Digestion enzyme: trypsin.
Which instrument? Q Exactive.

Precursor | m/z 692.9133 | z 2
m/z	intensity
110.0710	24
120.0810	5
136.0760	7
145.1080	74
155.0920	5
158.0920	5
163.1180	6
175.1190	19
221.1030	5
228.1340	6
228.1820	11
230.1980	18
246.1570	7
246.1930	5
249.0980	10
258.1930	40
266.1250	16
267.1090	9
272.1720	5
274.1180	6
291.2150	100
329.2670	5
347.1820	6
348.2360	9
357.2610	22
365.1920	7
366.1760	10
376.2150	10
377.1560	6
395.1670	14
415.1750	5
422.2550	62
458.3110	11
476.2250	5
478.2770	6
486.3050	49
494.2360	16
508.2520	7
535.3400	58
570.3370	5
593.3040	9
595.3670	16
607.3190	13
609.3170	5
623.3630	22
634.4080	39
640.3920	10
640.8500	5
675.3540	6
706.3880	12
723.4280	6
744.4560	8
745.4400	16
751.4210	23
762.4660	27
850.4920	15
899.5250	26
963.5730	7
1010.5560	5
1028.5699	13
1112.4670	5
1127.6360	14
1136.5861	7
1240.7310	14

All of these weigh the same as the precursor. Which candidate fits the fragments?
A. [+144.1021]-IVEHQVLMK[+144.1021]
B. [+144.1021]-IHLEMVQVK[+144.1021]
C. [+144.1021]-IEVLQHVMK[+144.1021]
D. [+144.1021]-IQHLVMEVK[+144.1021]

A = [+144.1021]-IVEHQVLMK[+144.1021]. Matched b and y fragment ions: 16 for A, 3 for B, 7 for C and 3 for D.

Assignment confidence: confident, 99%
Peak annotations: y1 291.2150, cleaved tag 145.1080, y2 422.2550, y3 535.3400, b3 486.3050, b1 258.1930, y4 634.4080, y5 762.4660, y6 899.5250, Imm-H 110.0710, b5 751.4210, b4 623.3630, b2 357.2610, a1 230.1980, HQ internal 266.1250, y5-NH3 745.4400, VEHQ internal 494.2360, a4 595.3670, b6 850.4920, EHQ internal 395.1670, y8 1127.6360, y7 1028.5699, a3 458.3110, EH-H2O internal 249.0980, VEH internal 366.1760, b5^2 376.2150, EH internal 267.1090, HQV internal 365.1920, b7 963.5730, a5 723.4280, QV internal 228.1340, HQVL internal 478.2770, EHQ-H2O internal 377.1560, y7-H2O 1010.5560, a2 329.2670